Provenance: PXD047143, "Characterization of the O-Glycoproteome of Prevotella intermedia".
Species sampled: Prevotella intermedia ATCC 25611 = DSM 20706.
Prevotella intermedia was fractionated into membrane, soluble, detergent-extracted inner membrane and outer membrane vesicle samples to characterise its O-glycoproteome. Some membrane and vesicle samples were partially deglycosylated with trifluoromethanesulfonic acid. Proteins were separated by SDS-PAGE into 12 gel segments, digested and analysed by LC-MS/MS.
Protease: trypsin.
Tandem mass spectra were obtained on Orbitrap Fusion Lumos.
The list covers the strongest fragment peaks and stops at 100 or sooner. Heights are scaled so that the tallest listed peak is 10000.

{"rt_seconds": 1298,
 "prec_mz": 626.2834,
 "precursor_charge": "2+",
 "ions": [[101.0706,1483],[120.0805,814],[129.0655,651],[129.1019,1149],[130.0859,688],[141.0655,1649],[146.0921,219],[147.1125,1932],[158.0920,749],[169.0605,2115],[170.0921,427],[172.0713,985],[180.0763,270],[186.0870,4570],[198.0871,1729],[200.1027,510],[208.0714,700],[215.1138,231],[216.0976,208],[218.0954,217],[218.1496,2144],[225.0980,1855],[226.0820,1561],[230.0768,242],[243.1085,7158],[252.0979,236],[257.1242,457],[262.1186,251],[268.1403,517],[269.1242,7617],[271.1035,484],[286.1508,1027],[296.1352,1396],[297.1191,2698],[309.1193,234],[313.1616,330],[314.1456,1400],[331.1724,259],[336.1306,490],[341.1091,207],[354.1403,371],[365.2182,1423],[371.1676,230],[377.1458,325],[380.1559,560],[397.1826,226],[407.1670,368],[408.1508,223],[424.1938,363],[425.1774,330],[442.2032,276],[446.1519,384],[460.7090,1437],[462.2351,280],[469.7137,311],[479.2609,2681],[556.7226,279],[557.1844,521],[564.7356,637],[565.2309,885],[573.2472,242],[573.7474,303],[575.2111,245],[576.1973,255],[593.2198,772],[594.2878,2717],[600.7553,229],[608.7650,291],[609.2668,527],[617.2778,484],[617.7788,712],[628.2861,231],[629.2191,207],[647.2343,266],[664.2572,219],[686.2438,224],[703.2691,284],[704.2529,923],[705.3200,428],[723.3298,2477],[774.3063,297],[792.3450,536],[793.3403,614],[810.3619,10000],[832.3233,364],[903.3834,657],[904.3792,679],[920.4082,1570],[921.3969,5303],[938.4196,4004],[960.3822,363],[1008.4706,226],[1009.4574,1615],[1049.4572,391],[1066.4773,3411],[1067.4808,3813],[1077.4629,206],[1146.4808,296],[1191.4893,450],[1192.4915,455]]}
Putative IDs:
1) ANGAQSEDNFAK | almost certain
Modified residues: none
Chemical formula: C51H78N16O21
Matched intensity: 76%
Cleavages seen: 10 of 11
Precursor neutral mass: 1250.552 Da
Residues whose order the peaks leave open: A1-N2
Peak labels:
* 147.1125 = y1
* 218.1496 = y2
* 365.2182 = y3
* 479.2609 = y4
* 594.2878 = y5
* 723.3298 = y6
* 810.3619 = y7
* 938.4196 = y8
* 469.7137 = y8++
* 1009.4574 = y9
* 1066.4773 = y10
* 186.0870 = b2
* 243.1085 = b3
* 314.1456 = b4
* 442.2032 = b5
* 129.1019 = y1-H2O
* 130.0859 = y1-NH3
* 462.2351 = y4-NH3
* 705.3200 = y6-H2O
* 792.3450 = y7-H2O
* 793.3403 = y7-NH3
* 920.4082 = y8-H2O
* 921.3969 = y8-NH3
* 460.7090 = y8-H2O++
* 1049.4572 = y10-NH3
* 169.0605 = b2-NH3
* 225.0980 = b3-H2O
* 226.0820 = b3-NH3
* 296.1352 = b4-H2O
* 297.1191 = b4-NH3
* 424.1938 = b5-H2O
* 425.1774 = b5-NH3
* 158.0920 = a2
* 215.1138 = a3
* 286.1508 = a4
* 617.2778 = precursor-H2O++
* 129.0655 = GA internal
* 172.0713 = NG internal
* 198.0871 = QS-H2O internal
* 200.1027 = AQ internal
* 216.0976 = QS internal
* 230.0768 = DN internal
* 257.1242 = GAQ internal
* 262.1186 = NF internal
* 371.1676 = NGAQ internal
* 377.1458 = DNF internal
* 446.1519 = SEDN internal
* 101.0706 = Imm-Q
* 120.0805 = Imm-F
* 617.7788 = precursor-H2O++ iso1
* 1067.4808 = y10 iso1